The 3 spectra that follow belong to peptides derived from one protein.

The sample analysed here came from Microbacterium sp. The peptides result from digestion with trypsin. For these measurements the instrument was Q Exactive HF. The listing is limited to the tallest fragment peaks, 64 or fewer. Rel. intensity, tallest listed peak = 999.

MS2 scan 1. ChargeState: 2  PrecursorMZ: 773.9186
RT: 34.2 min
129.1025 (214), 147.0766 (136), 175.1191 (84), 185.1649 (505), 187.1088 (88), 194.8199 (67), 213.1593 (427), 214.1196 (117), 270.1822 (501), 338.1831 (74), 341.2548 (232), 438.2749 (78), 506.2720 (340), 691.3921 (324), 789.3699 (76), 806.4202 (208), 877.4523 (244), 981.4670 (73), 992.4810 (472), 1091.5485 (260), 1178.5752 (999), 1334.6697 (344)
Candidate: LVGVSVDADGKPAYR, 99%
Peak labels:
175.1191 → y1
338.1831 → y2
506.2720 → y4
691.3921 → y6
806.4202 → y7
877.4523 → y8
992.4810 → y9
1091.5485 → y10
1178.5752 → y11
1334.6697 → y13
213.1593 → b2
270.1822 → b3
438.2749 → b5-H2O
185.1649 → a2
187.1088 → internal-VS

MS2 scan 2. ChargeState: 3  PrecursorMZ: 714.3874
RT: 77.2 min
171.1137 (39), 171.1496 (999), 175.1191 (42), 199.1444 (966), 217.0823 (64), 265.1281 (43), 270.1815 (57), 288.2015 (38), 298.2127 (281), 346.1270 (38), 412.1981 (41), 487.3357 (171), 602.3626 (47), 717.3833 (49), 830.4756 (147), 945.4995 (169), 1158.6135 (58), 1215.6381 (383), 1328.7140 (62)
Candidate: VVVVATDELGNVDLDDLRAK, 99%
Peak labels:
487.3357 → y4
602.3626 → y5
717.3833 → y6
830.4756 → y7
945.4995 → y8
1158.6135 → y10
1215.6381 → y11
1328.7140 → y12
199.1444 → b2
298.2127 → b3
171.1496 → a2
171.1137 → internal-VA
217.0823 → internal-TD
270.1815 → internal-VVA
346.1270 → internal-TDE

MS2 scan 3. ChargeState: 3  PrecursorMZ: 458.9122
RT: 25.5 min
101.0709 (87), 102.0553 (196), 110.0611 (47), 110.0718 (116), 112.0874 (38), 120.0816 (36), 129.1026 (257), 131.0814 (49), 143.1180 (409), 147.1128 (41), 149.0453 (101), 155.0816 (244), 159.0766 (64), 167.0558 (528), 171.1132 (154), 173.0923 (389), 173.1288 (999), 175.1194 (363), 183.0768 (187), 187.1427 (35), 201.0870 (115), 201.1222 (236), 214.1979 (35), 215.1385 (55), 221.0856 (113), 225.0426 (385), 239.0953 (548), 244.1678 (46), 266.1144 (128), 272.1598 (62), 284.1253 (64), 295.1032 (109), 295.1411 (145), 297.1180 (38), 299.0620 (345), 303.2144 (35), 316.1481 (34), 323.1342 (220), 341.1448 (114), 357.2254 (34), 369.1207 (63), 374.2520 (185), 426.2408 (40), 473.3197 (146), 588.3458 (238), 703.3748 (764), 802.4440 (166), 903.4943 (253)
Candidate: EATGITVDDVAKR, 99%
Peak labels:
175.1194 → y1
303.2144 → y2
374.2520 → y3
473.3197 → y4
588.3458 → y5
703.3748 → y6
802.4440 → y7
903.4943 → y8
201.0870 → b2
357.2254 → y3-NH3
183.0768 → b2-H2O
284.1253 → b3-H2O
341.1448 → b4-H2O
102.0553 → a1
173.0923 → a2
272.1598 → internal-TGI
316.1481 → internal-TVD
112.0874 → immonium R-NH3

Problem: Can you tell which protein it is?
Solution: Glycine dehydrogenase (decarboxylating) (gcvP, A0AAJ5SK22, Microbacterium maritypicum).

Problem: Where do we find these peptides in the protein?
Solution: LVGVSVDADGKPAYR (325-339), VVVVATDELGNVDLDDLRAK (640-659), EATGITVDDVAKR (849-861).

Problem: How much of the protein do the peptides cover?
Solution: Sequence coverage: 48/985 residues, 5%.